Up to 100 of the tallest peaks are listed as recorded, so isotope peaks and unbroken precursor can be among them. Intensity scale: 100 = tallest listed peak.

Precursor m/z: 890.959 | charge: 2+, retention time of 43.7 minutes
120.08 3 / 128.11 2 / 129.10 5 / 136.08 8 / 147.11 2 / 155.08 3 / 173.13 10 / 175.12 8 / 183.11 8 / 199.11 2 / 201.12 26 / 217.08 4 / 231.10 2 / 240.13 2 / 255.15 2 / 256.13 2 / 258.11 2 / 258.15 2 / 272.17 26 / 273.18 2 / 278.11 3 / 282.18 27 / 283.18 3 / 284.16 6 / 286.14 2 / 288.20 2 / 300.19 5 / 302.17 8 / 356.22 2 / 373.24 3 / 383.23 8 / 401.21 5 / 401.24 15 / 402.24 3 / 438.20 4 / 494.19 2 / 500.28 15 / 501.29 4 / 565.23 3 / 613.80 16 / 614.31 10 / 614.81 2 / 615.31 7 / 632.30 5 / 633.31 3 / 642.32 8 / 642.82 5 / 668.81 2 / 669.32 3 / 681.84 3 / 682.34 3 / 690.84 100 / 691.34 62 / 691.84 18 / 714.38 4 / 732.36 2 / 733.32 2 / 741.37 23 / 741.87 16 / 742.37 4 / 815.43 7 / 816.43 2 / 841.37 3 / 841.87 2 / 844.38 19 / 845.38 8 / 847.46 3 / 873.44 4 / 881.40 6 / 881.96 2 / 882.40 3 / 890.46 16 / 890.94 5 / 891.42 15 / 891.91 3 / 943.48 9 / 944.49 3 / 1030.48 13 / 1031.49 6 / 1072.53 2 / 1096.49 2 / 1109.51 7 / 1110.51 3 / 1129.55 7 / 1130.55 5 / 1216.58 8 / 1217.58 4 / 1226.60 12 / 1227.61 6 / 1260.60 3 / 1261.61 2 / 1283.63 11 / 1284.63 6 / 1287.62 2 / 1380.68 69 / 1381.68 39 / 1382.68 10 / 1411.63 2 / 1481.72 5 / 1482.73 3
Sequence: VTVTPGPGEQTVDVEPR
Certainty: near certain
Monoisotopic mass: 1779.9003 Da
Protein match: Transcriptional-regulating factor 1 (TRERF1, Q96PN7)
Organism: Homo sapiens
Order not fixed by the main ion series: V1-T2, V12-D13
Annotation: 155.08 = PG internal, 173.13 = a2, 175.12 = y1, 183.11 = b2-H2O, 199.11 = TP internal, 201.12 = b2, 255.15 = y2-NH3, 256.13 = TPG internal, 258.11 = EQ internal, 272.17 = y2, 273.18 = y2 iso1, 282.18 = b3-H2O, 283.18 = b3-H2O iso1, 284.16 = TVT-H2O internal, 300.19 = b3, 302.17 = TVT internal, 373.24 = a4, 383.23 = b4-H2O, 401.21 = y3, 401.24 = b4, 402.24 = b4 iso1, 438.20 = PGPGE internal, 500.28 = y4, 501.29 = y4 iso1, 613.80 = y11 2+, 614.31 = y11 2+ iso1, 614.81 = y11 2+ iso2, 642.32 = y12 2+, 642.82 = y12 2+ iso1, 681.84 = y13-H2O 2+, 682.34 = y13-H2O 2+ iso1, 690.84 = y13 2+, 691.34 = y13 2+ iso1, 691.84 = y13 2+ iso2, 714.38 = y6, 732.36 = y14-H2O 2+, 741.37 = y14 2+, 741.87 = y14 2+ iso1, 742.37 = y14 2+ iso2, 815.43 = y7, 816.43 = y7 iso1, 881.96 = prec-H2O 2+, 943.48 = y8, 944.49 = y8 iso1, 1072.53 = y9, 1129.55 = y10, 1130.55 = y10 iso1, 1226.60 = y11, 1227.61 = y11 iso1, 1283.63 = y12, 1284.63 = y12 iso1, 1481.72 = y14, 1482.73 = y14 iso1

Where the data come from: Taxon: Homo sapiens. Fragmentation: HCD.